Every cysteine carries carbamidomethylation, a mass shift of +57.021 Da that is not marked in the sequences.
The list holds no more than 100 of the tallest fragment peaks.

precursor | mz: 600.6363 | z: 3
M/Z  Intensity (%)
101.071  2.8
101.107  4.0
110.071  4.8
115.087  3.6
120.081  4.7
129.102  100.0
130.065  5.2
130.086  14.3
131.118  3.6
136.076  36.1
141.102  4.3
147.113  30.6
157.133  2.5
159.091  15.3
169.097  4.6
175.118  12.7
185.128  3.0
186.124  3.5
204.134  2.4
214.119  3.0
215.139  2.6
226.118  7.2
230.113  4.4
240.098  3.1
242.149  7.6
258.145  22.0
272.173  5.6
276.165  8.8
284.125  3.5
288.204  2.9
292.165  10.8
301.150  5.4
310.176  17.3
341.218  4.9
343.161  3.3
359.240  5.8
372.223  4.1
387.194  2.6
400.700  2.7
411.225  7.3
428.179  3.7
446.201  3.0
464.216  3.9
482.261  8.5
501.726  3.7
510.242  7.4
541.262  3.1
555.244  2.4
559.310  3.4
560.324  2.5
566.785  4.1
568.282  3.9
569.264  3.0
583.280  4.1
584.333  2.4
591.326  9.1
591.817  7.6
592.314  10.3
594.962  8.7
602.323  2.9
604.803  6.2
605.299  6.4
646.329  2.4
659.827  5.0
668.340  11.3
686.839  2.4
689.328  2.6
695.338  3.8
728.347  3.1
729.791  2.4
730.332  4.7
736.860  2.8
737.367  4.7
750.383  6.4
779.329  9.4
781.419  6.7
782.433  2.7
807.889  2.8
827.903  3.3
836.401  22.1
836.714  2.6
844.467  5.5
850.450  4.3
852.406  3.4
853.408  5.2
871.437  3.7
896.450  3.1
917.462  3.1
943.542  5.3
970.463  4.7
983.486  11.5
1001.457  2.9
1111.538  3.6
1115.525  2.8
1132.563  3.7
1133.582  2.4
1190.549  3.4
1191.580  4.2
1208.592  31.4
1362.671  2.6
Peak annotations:
* 101.071 = Imm-Q
* 101.107 = a1
* 129.102 = y1-H2O
* 130.086 = y1-NH3
* 136.076 = Imm-Y
* 147.113 = y1
* 159.091 = Imm-W
* 169.097 = b2-NH3
* 186.124 = b2
* 226.118 = internal PQ
* 284.125 = b3-NH3
* 292.165 = y2-H2O
* 301.150 = b3
* 310.176 = y2
* 400.700 = b7-NH3²⁺
* 411.225 = y3
* 428.179 = internal PQSD
* 446.201 = b4-H2O
* 464.216 = b4
* 482.261 = y4
* 501.726 = b9-NH3²⁺
* 510.242 = b9²⁺
* 541.262 = internal PQSDI
* 566.785 = b10²⁺
* 592.314 = b5
* 594.962 = precursor-NH3³⁺
* 604.803 = y10²⁺
* 659.827 = b11²⁺
* 668.340 = y5
* 686.839 = b12-NH3²⁺
* 695.338 = b12²⁺
* 736.860 = b13-H2O²⁺
* 737.367 = b13-H2O²⁺ 13C
* 750.383 = y12²⁺
* 781.419 = y6
* 807.889 = y13²⁺
* 836.401 = y14²⁺
* 896.450 = y7
* 983.486 = y8
* 1001.457 = b9-H2O
* 1111.538 = y9
* 1115.525 = b10-NH3
* 1132.563 = b10
* 1191.580 = y10-NH3
* 1208.592 = y10
ID: KGDYKPQSDIWATYK
ID confidence: firm, 99%
Error: -1.1 ppm
Bond coverage: 14 of 14
Observed mass: 1798.887 Da
Order not fixed by the main ion series: none

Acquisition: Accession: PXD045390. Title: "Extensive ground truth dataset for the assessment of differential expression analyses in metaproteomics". The digest was prepared with trypsin. The mass spectrometer used was Orbitrap Exploris 480, with HCD as the fragmentation method.